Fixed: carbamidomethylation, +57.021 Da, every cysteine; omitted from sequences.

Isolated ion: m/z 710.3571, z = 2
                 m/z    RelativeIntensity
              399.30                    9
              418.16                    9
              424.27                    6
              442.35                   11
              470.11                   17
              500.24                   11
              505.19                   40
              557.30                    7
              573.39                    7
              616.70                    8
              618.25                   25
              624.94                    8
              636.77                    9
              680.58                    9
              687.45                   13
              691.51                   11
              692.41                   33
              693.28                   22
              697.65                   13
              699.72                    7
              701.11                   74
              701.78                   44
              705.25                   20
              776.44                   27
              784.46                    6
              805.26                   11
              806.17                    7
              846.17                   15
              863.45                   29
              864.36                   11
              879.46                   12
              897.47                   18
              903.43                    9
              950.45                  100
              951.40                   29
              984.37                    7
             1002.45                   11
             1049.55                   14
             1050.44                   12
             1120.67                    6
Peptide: LADAVSSASISNER (firm, 99%)
PTMs: none
Calculated mass: 1418.7001 Da
Matched intensity: 64%
Backbone bonds with an ion: 9 of 13
Observed mass: 1418.700 Da
Peptide ends: one end was not made by the enzyme
Explained peaks: 418.16: y3, 442.35: a5, 470.11: b5, 505.19: y4, 557.30: b6, 618.25: y5, 701.11: precursor-H2O++, 705.25: y6, 776.44: y7, 784.46: b9-H2O, 863.45: y8, 864.36: y8 M+1, 897.47: b10-H2O, 950.45: y9, 951.40: y9 M+1, 984.37: b11-H2O, 1002.45: b11, 1049.55: y10, 1050.44: y10 M+1, 1120.67: y11

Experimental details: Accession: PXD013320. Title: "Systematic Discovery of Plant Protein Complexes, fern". The sample is from Ceratopteris richardii. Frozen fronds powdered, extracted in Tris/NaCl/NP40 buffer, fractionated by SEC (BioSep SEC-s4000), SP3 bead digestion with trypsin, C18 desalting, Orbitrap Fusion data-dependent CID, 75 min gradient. enzyme=trypsin. The instrument was Orbitrap Fusion. The fragment scans are low resolution (about ±0.5 m/z).